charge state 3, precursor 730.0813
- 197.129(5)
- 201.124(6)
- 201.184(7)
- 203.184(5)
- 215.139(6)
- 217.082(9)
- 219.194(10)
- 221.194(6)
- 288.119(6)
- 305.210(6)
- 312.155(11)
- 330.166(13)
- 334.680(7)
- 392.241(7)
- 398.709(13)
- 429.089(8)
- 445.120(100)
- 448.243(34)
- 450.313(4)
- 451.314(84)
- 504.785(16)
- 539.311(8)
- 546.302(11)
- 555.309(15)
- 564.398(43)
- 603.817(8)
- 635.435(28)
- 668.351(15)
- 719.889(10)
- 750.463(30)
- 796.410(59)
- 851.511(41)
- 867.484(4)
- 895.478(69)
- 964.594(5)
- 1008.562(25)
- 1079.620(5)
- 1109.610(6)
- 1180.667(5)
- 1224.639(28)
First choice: (itraq8)-SFEQVLTDITDAIK(itraq8)
Match confidence: firm, 99%
Mods: an iTRAQ 8-plex tag on the N-terminus and an iTRAQ 8-plex tag on K14; Elemental formula: C84[13C]14H162N22[15N]2O31; Precursor error: -1.3 ppm; Measured neutral mass: 2187.222 Da; Stretches of unproven order: none
Fragment annotation: y1 = 451.314 | b5 = 895.478 | b4 = 796.410 | y2 = 564.398 | y5 = 851.511 | y4 = 750.463 | b8 = 1224.639 | y3 = 635.435 | b6 = 1008.562 | b3 = 668.351 | int. LTD = 330.166 | int. LTD-H2O = 312.155 | int. TD = 217.082 | b2 = 539.311 | b1 = 392.241 | b7 = 1109.610 | int. TDA = 288.119 | int. LT = 215.139 | intact tag = 305.210 | y8 = 1180.667 | y6 = 964.594 | y7 = 1079.620 | int. LT-H2O = 197.129 | a5 = 867.484

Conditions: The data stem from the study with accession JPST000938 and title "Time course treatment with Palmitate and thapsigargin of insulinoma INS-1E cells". Sample species: Rattus rattus. Sample conditions: material: INS-1E insulinoma cells; strain: INS-1E. The protein sample was treated with trypsin for digestion. MS instrument: LTQ Orbitrap Velos | fragmentation: HCD.